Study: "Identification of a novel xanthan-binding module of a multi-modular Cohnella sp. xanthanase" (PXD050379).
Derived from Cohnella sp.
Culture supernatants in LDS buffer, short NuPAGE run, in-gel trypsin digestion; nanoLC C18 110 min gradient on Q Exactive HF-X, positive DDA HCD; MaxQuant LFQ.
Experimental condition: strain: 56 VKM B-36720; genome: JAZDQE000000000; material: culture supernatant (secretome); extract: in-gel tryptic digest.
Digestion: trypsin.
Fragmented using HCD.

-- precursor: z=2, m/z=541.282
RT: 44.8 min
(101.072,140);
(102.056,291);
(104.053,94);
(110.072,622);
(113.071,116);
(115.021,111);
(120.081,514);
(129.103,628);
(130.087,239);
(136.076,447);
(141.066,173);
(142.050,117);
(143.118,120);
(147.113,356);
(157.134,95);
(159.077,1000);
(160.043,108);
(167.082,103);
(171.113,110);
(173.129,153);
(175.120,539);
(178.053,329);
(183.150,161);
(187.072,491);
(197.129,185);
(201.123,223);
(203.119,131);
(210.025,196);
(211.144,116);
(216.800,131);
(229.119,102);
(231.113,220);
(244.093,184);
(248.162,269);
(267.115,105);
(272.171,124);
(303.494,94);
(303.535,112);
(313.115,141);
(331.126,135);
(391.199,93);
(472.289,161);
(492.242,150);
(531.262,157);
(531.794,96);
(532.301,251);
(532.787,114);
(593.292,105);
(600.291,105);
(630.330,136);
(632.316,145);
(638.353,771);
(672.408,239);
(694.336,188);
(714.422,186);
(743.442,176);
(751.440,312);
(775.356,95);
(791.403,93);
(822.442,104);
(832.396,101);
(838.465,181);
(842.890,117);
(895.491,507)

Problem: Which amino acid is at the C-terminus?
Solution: That is lysine (K).

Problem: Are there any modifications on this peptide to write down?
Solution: None.

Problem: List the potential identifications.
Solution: DAGSLGGYITK, 99%

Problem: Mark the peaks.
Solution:
129.103	y1-H2O
130.087	y1-NH3
136.076	immonium Y
147.113	y1
159.077	a2
187.072	b2
244.093	b3
248.162	y2
313.115	b4-H2O
331.126	b4
391.199	internal LGGY
638.353	y6
751.440	y7
838.465	y8
895.491	y9

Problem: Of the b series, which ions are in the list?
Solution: b2, b3 and b4.

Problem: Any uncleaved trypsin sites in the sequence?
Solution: No site was missed.

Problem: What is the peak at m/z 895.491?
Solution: Assignment for m/z 895.491: y9, i.e. the last 9 residues (GSLGGYITK), charge 1+.